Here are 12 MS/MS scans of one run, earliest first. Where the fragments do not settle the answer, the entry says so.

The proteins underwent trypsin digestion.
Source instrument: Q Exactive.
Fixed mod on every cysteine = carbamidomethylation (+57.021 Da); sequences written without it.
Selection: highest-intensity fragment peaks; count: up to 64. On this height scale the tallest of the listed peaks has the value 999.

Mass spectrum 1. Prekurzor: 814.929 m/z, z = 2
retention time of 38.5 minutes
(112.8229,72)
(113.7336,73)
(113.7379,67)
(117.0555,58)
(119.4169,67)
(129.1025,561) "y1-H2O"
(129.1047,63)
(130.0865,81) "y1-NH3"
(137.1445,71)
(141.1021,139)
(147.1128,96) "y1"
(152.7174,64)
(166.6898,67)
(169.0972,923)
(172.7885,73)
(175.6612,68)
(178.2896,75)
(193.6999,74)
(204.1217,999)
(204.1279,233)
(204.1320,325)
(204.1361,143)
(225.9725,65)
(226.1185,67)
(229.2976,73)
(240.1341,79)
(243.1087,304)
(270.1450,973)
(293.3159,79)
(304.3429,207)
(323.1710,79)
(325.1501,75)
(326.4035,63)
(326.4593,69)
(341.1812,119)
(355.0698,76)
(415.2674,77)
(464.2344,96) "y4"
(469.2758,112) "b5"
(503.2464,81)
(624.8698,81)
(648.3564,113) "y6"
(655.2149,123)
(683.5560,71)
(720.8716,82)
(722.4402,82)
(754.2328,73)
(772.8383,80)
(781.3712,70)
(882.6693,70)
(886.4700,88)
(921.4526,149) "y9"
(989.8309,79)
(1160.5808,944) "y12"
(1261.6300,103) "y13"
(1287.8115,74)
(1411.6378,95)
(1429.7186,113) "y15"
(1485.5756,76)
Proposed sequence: KAPATPAASADALSTEK - 90%
Matched intensity: 25% | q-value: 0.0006

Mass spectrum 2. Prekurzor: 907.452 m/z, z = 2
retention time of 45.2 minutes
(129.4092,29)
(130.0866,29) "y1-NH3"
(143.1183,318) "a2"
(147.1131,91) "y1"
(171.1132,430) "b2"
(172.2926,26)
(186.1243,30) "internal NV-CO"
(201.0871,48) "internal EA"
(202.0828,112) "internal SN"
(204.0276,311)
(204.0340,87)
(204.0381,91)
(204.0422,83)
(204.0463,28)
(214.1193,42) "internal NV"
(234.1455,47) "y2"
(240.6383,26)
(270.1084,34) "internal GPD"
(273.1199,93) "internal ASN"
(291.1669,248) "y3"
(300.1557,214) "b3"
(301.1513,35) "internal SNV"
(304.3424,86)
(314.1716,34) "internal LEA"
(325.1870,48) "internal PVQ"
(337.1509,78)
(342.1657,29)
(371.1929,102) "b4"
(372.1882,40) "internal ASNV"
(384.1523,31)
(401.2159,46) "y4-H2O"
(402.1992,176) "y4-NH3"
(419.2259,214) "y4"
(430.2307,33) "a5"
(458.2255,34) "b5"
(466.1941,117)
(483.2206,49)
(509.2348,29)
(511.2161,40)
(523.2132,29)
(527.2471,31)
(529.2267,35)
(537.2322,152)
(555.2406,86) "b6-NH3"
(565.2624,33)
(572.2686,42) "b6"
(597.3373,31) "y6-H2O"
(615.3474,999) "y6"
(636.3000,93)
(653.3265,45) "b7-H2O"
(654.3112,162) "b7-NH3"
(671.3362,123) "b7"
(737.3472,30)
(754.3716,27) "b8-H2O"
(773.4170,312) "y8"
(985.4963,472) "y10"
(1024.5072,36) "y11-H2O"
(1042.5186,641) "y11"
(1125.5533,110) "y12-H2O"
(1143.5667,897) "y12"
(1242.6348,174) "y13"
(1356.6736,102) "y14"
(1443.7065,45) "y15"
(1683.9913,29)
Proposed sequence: GLEASNVTGPDGTPVQGSK - 99%
Matched intensity: 81% | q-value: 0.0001

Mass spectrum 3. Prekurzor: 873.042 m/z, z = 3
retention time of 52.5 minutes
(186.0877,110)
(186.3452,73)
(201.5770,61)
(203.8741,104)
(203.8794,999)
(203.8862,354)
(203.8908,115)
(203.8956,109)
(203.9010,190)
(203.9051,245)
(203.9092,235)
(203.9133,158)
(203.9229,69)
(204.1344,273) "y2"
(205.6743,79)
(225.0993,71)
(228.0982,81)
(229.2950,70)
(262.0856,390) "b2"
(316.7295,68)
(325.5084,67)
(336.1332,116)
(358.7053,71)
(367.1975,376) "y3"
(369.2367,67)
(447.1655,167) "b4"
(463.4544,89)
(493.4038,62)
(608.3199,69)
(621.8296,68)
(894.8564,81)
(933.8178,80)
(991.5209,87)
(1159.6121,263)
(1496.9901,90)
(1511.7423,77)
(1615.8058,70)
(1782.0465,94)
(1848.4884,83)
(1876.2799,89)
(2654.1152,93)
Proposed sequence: TCGQICAQTPYSHCDGEVSVYGK - 60%

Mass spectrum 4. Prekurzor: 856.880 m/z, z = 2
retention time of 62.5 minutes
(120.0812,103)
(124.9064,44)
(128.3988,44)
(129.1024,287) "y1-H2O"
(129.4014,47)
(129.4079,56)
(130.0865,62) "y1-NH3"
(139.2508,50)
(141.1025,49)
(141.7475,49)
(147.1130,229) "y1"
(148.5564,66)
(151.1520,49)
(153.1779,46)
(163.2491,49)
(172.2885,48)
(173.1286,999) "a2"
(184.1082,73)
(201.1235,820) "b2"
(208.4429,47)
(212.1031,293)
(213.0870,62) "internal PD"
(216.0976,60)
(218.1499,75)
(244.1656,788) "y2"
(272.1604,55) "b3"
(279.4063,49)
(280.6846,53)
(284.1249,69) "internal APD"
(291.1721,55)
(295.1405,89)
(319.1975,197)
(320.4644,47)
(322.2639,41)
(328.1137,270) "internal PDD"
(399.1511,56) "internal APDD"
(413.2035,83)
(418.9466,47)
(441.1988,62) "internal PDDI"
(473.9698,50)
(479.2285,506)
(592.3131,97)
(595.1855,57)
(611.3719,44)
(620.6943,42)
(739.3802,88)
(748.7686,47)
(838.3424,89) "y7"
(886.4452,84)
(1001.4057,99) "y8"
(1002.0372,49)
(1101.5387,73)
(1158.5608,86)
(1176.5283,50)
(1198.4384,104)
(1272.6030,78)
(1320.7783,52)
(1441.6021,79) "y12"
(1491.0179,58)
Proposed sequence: TVAPDDIYCMTSDPK - 90%
Matched intensity: 54% | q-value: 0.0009

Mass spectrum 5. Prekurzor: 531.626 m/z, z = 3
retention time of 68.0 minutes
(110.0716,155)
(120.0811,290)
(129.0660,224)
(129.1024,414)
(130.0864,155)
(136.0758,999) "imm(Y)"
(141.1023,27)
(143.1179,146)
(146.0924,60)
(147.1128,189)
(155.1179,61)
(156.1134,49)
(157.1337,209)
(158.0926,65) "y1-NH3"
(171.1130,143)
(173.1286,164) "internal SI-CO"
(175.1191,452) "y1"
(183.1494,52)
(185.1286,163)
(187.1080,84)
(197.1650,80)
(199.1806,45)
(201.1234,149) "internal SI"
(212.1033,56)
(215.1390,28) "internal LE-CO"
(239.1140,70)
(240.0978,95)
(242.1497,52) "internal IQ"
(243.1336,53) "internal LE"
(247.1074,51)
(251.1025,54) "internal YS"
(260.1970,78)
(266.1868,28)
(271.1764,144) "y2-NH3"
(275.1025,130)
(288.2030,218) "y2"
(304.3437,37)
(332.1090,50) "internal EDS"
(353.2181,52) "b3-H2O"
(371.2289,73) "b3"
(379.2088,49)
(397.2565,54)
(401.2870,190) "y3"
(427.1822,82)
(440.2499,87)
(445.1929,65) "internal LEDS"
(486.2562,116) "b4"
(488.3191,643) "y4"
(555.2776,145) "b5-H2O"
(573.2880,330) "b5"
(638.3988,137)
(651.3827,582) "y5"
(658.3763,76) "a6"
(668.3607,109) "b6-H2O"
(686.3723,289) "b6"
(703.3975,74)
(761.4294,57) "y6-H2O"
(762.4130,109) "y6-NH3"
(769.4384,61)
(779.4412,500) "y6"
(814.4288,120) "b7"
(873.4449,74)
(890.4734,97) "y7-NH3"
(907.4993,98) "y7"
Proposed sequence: KLEDSIQQYSLLR - 99%
Matched intensity: 62% | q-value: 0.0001

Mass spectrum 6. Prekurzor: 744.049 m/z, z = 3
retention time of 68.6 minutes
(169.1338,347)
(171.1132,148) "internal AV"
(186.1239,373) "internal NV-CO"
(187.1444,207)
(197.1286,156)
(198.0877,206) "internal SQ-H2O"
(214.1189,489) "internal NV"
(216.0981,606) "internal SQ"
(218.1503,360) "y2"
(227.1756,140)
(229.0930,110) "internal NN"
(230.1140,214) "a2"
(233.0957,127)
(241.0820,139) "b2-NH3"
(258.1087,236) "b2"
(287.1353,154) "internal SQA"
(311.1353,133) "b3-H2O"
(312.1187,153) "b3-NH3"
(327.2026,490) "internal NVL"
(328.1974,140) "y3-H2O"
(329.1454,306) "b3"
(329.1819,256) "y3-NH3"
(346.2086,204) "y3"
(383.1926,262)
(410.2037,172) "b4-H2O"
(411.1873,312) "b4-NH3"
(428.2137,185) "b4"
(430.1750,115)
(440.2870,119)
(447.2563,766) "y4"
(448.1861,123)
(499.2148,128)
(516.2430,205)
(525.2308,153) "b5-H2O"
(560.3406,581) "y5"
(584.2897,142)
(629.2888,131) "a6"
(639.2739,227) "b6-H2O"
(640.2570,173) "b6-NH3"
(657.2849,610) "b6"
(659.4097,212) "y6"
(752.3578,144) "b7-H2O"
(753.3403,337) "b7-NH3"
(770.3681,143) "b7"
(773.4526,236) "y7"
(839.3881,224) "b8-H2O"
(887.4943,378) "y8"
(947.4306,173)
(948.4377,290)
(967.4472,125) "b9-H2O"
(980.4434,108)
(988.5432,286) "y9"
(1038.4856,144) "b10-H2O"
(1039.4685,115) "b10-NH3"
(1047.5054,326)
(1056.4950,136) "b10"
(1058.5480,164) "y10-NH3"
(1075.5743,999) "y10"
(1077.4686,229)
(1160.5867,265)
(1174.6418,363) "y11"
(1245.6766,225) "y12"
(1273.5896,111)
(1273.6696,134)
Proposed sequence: QEAVDNLSQAVSTNNVLTQAK - 99%
Matched intensity: 77% | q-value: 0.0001

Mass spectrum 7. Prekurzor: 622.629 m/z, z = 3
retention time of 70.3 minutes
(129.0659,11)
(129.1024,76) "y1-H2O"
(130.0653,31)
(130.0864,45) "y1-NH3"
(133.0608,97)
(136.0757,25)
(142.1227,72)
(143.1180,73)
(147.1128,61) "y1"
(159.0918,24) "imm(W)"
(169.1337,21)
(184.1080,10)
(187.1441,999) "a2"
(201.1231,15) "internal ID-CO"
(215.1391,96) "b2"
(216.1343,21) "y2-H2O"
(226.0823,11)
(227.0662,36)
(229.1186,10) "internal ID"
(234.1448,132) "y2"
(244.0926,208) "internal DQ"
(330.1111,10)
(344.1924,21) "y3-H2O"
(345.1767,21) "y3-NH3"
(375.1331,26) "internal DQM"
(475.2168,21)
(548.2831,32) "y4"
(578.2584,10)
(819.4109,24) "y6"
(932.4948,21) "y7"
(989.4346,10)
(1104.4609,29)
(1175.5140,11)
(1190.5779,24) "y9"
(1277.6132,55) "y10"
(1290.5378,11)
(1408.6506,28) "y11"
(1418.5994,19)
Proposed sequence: TIDQMSEEIRDWQSK - 99%
Matched intensity: 79% | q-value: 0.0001

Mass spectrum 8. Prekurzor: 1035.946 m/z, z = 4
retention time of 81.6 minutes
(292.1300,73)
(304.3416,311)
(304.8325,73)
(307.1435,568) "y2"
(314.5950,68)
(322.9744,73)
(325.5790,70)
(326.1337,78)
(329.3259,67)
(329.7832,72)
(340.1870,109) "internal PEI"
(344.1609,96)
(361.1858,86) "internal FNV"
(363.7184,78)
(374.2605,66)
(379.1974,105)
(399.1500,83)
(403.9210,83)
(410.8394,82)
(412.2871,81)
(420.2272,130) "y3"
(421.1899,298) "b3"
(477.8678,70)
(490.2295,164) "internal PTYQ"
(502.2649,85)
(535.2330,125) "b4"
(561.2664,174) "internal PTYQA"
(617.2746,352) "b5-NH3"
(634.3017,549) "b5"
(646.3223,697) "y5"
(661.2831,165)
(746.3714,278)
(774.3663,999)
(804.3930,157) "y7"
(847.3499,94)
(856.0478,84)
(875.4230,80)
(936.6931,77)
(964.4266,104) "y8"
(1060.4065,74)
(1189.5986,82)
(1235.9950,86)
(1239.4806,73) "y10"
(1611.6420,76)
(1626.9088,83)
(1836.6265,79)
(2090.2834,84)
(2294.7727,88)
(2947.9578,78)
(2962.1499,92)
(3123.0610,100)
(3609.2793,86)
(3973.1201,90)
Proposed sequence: CLFNVPTYQALNSYCGNGIREEGEECDCGTPEICK - 90%
Matched intensity: 44% | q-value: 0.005

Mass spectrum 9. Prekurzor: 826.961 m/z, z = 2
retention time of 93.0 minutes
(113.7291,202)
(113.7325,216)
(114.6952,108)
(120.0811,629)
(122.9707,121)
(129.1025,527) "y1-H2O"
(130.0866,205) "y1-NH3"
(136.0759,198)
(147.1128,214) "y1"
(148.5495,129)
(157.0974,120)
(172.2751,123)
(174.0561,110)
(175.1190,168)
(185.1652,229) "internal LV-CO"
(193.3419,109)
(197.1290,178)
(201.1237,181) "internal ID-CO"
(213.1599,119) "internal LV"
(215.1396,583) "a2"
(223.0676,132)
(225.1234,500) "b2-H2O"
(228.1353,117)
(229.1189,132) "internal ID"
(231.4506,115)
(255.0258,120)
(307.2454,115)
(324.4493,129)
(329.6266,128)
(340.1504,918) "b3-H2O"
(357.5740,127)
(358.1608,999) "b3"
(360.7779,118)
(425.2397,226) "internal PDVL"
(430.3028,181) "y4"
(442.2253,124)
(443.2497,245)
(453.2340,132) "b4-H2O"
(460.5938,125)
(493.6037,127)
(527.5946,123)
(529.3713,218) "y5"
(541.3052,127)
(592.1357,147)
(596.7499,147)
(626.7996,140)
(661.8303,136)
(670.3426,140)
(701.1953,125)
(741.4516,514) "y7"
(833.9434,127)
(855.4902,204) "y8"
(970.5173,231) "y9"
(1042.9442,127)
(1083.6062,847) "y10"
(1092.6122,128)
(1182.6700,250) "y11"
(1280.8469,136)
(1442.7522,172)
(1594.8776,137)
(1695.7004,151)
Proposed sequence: EIDLVLDNPDVLGLK - 99%
Matched intensity: 54% | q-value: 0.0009

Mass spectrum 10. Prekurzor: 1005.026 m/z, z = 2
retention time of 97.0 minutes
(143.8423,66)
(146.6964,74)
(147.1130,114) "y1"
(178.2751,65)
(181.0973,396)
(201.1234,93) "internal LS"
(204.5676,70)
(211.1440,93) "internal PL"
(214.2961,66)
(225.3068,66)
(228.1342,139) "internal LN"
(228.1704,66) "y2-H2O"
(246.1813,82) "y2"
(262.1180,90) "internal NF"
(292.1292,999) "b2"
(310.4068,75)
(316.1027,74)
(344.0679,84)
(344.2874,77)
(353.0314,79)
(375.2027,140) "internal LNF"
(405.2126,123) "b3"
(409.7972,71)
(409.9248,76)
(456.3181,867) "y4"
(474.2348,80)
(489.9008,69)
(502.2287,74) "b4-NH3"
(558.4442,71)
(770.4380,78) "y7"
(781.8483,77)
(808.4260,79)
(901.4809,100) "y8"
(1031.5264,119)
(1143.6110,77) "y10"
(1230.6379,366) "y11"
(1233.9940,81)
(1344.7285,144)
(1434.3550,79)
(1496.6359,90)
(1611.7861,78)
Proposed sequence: YQLNFLSIEMGEQPLVK - 99%
Matched intensity: 60% | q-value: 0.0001

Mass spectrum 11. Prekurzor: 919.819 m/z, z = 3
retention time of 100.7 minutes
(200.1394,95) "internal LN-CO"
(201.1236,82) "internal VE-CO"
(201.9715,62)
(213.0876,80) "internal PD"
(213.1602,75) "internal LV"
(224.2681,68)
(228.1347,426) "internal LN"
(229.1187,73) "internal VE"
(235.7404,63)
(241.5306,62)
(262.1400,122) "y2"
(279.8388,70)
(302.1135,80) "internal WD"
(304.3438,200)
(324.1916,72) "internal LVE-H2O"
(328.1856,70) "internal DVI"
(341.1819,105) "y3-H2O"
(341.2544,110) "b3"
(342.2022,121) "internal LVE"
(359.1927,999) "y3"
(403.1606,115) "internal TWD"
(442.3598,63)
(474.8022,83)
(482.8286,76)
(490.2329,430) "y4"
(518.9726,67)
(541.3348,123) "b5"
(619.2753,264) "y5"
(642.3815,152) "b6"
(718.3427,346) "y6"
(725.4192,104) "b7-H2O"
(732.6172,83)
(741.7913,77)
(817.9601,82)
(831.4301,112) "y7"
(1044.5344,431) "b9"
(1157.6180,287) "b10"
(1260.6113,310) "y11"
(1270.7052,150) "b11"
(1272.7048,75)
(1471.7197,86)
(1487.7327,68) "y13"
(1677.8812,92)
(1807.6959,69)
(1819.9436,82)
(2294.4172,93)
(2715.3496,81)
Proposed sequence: KLVEATTWDLLNLNTDVIVEMPDK - 99%
Matched intensity: 77% | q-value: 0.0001

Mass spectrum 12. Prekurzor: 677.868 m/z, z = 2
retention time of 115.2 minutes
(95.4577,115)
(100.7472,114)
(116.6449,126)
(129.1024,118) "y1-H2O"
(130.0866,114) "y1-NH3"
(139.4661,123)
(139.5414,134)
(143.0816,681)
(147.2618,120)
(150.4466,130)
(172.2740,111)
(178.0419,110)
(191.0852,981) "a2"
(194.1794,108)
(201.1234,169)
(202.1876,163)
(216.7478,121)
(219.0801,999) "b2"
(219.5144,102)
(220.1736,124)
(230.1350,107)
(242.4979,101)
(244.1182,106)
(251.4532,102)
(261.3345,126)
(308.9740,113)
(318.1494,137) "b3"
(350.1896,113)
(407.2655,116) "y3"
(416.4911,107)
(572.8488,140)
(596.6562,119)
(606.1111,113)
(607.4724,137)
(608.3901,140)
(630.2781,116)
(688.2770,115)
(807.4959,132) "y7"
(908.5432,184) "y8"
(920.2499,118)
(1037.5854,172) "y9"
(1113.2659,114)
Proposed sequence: SMVETLLSSFLK - 90%
Matched intensity: 39% | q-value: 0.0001